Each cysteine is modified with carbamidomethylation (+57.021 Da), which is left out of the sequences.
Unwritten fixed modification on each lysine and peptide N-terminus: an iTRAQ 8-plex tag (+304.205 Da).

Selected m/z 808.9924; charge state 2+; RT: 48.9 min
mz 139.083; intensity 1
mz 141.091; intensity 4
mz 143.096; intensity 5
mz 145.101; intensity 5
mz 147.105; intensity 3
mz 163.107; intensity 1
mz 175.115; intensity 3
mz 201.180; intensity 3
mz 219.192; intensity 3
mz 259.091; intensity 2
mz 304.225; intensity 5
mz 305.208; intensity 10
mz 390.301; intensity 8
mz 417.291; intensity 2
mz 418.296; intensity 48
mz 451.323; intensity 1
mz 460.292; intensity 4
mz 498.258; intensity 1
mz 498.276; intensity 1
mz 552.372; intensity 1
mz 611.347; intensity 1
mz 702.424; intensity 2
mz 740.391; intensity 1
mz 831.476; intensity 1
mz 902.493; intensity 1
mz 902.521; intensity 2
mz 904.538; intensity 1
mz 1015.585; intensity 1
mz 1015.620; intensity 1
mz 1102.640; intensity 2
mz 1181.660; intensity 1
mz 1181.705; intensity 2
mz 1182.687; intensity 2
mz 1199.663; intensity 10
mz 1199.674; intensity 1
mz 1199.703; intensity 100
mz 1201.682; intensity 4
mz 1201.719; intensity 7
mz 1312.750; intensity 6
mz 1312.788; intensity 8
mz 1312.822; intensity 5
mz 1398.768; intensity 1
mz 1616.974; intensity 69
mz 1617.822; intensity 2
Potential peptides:
1) IPSLAELESVVR (prob. 90%)
PTMs: only the fixed ones
Calculated monoisotopic mass: 1615.9452 Da
Mass error: +15.5 ppm
Explained intensity: 23%
Bond coverage: 5 of 11
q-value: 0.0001
Source protein: Acetolactate synthase (Ahy_A08g041222, A0A445C208)
Location: 278-289
Protein's organism: Arachis hypogaea
Annotation:
m/z 390.30: a1+
m/z 418.30: b1+
m/z 460.29: y4+
m/z 498.26: internal PSLAE
m/z 611.35: internal PSLAEL
m/z 702.42: y6+
m/z 902.49: y8+
m/z 1015.59: y9+
m/z 1181.66: y11-H2O+
m/z 1199.66: y11+

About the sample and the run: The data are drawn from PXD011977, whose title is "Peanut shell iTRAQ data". The sample originates from Arachis hypogaea. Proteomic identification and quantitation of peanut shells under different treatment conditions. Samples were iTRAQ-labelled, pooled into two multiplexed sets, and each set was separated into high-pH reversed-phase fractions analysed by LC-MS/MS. The sample: run type: fraction series; material: shell; extract: high-pH reversed-phase peptide fraction; itraq channels: mixed treatment conditions. enzyme=trypsin. The data come from TripleTOF 5600.